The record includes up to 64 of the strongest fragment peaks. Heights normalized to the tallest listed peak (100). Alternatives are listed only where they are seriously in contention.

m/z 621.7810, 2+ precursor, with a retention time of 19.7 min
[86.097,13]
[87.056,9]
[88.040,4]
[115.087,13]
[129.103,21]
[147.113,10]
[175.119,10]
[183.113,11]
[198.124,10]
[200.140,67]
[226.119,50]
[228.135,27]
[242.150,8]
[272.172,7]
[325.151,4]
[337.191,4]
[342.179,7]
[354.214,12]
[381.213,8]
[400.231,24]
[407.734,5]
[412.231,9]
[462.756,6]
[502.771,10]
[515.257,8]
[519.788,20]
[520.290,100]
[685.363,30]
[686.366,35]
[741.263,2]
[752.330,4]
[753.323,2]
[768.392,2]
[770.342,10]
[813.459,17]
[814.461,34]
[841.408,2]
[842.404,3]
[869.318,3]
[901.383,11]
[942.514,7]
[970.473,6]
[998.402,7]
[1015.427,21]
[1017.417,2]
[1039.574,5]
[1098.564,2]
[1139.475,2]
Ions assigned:
  147.113 y1 +K
  412.231 y3 +HQ
  770.342 y6 +END
  901.383 y7 +M
  1015.427 y8 +N
  228.135 b2 +NL
  342.179 b3 +N
  129.103 y1-H2O
  752.330 y6-H2O
  753.323 y6-NH3
  998.402 y8-NH3
  325.151 b3-NH3
  87.056 a1
  200.140 a2
  86.097 imm(L/I)
  88.040 imm(D)
Assignment: NLNMENDHQK (99%)
PTMs: none; Explained intensity: 33%; Bond coverage: 5 of 9; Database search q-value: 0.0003; Protein: Protein BEX1 (Bex1, Q9R224); Stretches of unproven order: N1-L2, E5-D7, H8-Q9

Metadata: Sample: Mus musculus. Cleaved with trypsin. The instrument in this experiment was Q Exactive HF-X; ions were fragmented by HCD.